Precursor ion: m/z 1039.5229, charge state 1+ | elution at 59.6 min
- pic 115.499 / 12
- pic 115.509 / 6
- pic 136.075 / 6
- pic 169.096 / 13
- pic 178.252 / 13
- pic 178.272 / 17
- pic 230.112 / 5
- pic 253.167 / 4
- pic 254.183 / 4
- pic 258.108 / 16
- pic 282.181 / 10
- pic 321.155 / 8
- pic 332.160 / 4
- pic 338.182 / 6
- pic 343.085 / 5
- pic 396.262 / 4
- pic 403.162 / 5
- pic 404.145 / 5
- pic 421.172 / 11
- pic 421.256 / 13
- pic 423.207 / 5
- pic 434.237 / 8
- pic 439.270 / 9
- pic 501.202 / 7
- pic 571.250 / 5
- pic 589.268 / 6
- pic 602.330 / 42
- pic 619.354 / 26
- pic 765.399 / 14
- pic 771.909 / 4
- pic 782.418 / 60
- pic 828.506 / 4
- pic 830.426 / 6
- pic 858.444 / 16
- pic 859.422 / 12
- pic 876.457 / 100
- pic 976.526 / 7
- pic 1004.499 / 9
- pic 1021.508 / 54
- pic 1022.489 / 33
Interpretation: QEYPAIRY (confident)
Theoretical neutral mass: 1038.5134 Da; Backbone bonds with an ion: 4 of 7; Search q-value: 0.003; Protein match: Syntaxin-binding protein 2 (STXBP2, Q15833); Taxon: Homo sapiens; Precursor neutral mass: 1038.516 Da; Order not shown by the fragments: Q1-E2, P4-I6
Labelled peaks: 136.08: imm. Y, 169.10: PA internal, 230.11: a2, 258.11: b2, 282.18: PAI internal, 332.16: YPA internal, 338.18: y2, 421.17: b3, 501.20: b4-NH3, 571.25: b5-H2O, 602.33: y5-NH3, 619.35: y5, 765.40: y6-NH3, 782.42: y6, 858.44: b7, 1021.51: prec-H2O, 1022.49: prec-NH3

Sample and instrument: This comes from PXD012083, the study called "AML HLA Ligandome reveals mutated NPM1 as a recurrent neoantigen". Sample: Homo sapiens. The sample: clinical group: acute myeloid leukemia; extract: HLA-bound peptides (immunoprecipitation). Enzyme field: none; sample not digested. Fragmentation mode: HCD.